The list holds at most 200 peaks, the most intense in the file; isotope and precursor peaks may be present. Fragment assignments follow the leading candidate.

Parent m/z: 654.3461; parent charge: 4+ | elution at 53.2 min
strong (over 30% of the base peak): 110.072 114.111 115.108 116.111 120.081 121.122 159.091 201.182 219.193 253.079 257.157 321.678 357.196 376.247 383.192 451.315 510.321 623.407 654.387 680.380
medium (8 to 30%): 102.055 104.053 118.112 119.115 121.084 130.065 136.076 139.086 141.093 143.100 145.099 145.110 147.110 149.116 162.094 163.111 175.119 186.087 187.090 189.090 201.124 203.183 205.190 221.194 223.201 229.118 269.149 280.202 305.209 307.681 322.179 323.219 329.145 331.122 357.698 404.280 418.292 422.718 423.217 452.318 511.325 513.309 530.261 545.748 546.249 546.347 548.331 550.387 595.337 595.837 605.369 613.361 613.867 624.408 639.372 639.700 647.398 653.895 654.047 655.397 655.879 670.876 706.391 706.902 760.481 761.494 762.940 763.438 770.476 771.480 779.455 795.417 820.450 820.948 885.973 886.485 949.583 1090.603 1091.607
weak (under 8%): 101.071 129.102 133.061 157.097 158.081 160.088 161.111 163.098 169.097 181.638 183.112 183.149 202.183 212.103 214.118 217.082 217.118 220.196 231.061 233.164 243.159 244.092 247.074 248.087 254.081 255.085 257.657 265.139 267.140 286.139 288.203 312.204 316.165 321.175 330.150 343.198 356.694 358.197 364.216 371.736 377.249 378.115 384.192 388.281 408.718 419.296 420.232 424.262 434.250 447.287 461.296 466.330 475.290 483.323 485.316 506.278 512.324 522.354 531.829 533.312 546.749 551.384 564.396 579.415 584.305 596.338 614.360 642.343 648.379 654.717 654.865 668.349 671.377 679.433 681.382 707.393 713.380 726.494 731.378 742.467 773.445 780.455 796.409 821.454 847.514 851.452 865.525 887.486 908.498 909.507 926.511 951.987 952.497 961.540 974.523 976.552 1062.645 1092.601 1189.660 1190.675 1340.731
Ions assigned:
y1 175.119
y5 949.583
y5^2 475.290
y6 1062.645
y6^2 531.829
y7^2 613.361
y8 1340.731
y8^2 670.876
y9^2 706.391
y10^2 762.940
y11^2 820.450
y12^2 885.973
b1 376.247
b2 513.309
b2^2 257.157
b3 642.343
b3^2 321.678
b4 713.380
b4^2 357.196
b5^2 422.718
b7^2 545.748
a2 485.316
internal-MMD 378.115
E immonium 102.055
M immonium 104.053
H immonium 110.072
Y immonium 136.076
whole tag 305.209
reporter 114.111
reporter 115.108
reporter 116.111
reporter 118.112
reporter 119.115
reporter 121.122
b2^2 M+1 257.657
b3^2 M+1 322.179
b4^2 M+1 357.698
b4^2 M+2 358.197
b1 M+1 377.249
b5^2 M+1 423.217
b7^2 M+1 546.249
b7^2 M+2 546.749
y7^2 M+1 613.867
y8^2 M+1 671.377
y10^2 M+1 763.438
y11^2 M+1 820.948
y11^2 M+2 821.454
Interpretation: [iTRAQ8plex]-AHEAMMDLADYINEVK[iTRAQ8plex]R, probability 99%
Elemental formula: C99[13C]14H184N30[15N]2O34S2
Calculated mass: 2613.3505 Da
Backbone bonds with an ion: 13 of 16
Organism: Penaeus vannamei
Precursor neutral mass: 2613.355 Da

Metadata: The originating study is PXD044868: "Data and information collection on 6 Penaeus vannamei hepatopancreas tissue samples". Taxonomy: Penaeus vannamei. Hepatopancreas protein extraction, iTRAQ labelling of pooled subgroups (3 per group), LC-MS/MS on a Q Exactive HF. The protease here was trypsin. Which instrument? Q Exactive HF.